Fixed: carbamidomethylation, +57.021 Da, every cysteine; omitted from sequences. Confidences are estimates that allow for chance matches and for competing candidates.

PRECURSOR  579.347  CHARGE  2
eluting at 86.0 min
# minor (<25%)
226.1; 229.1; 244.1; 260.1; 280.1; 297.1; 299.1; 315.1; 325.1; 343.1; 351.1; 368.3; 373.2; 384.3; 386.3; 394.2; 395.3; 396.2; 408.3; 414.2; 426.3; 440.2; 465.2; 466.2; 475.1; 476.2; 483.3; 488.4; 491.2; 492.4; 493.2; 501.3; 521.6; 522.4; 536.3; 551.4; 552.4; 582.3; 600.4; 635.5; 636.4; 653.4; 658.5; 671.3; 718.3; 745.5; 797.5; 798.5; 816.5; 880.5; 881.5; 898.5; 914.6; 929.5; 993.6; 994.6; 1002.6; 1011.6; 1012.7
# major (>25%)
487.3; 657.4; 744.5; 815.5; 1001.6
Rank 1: GVSVASVANLLK - secure
Elemental formula: C51H92N14O16 | Bonds covered: 10 of 11 | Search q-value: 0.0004 | From protein: CTP synthase (glutamine hydrolyzing) (pyrG, Q601V1) | Protein positions: 18-29 | Taxon: Mesomycoplasma hyopneumoniae | Precursor neutral mass: 1156.679 Da | Residues the ladder does not order: G1-V2
Peak annotations: 226.1 b3-H2O; 244.1 b3; 260.1 y2; 315.1 a4; 325.1 b4-H2O; 343.1 b4; 373.2 y3; 386.3 a5; 396.2 b5-H2O; 408.3 y8++; 414.2 b5; 483.3 b6-H2O; 487.3 y4; 488.4 y4 isotope; 492.4 y10-H2O++; 501.3 b6 or y10++; 582.3 b7-H2O; 600.4 b7; 653.4 b8-H2O; 657.4 y6; 658.5 y6 isotope; 671.3 b8; 744.5 y7; 745.5 y7 isotope; 797.5 y8-H2O; 815.5 y8; 816.5 y8 isotope; 880.5 b10-H2O; 898.5 b10; 914.6 y9; 993.6 b11-H2O; 1001.6 y10; 1002.6 y10 isotope; 1011.6 b11; 1012.7 b11 isotope

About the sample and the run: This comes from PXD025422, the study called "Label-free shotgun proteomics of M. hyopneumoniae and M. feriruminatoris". Species in the dataset: Mesomycoplasma hyopneumoniae 232 and Mycoplasma feriruminatoris. Experimental condition: strain: 232; material: cells; medium: Hayflick medium without glucose with 0.5% sodium pyruvate; time: 48 h growth. Cleavage enzyme: trypsin. Instrument and fragmentation method: LTQ Orbitrap Velos, CID. Fragment tolerance: 0.5 m/z.